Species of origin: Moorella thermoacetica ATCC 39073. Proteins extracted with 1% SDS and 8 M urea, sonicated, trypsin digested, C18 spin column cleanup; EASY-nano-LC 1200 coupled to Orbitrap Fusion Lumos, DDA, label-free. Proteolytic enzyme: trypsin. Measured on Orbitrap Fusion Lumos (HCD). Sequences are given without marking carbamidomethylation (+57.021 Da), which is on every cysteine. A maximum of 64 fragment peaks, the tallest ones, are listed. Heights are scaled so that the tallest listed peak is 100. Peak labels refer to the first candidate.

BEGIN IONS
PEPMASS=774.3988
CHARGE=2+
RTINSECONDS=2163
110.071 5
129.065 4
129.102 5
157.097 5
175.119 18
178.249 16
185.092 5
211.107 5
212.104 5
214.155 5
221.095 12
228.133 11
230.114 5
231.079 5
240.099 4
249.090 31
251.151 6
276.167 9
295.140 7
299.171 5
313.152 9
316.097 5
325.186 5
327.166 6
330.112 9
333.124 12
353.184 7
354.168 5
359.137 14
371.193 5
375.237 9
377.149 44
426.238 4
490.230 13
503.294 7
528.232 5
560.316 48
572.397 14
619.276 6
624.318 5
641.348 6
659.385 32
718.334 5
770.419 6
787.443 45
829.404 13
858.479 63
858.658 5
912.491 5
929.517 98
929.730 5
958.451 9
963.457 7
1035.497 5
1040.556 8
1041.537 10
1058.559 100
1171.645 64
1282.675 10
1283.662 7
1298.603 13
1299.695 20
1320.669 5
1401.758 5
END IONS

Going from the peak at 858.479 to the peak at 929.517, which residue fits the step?
The separation is 71.038, consistent with alanine (A) at residue mass 71.037.

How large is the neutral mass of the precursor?
Subtract 1.00728 from the m/z and multiply the result by 2: 1546.783 Da.

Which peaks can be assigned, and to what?
y1 +R (175.119), y2 +T (276.167), y3 +V (375.237), y4 +Q (503.294), y5 +G (560.316), y6 +V (659.385), y7 +Q (787.443), y8 +A (858.479), y9 +A (929.517), y10 +E (1058.559), y11 +L (1171.645), y12 +Q (1299.695), b2 +M[Oxidation]T (249.090), b3 +Q (377.149), b4 +L (490.230), b5 +E (619.276), y7-NH3 (770.419), y9-NH3 (912.491), y10-H2O (1040.556), y10-NH3 (1041.537), y12-NH3 (1282.675), y12-H2O^2 (641.348), b2-CH4SO (185.092), b2-H2O (231.079), b3-CH4SO (313.152), b3-H2O (359.137), b4-CH4SO (426.238), a2 (221.095), internal VG-CO (129.102), internal VG (157.097), internal TQ-H2O (212.104), internal QV (228.133), internal TQ (230.114), internal AQV (299.171), internal QLE-H2O (353.184), internal QLE (371.193)

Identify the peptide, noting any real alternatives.
M[Oxidation]TQLEAAQVGQVTR
Confidence in the match: 99%
Other contenders: -

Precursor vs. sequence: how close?
Error in ppm: +3.7 (calculated m/z 774.3959).

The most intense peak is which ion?
Ion y10 is the peak at m/z 1058.559: the last 10 residues (EAAQVGQVTR), charge 1+.

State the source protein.
Phosphomethylpyrimidine synthase (thiC, Q2RIM5), residues 1 to 14 (not unique: other genes encoding it, 2).

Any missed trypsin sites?
No.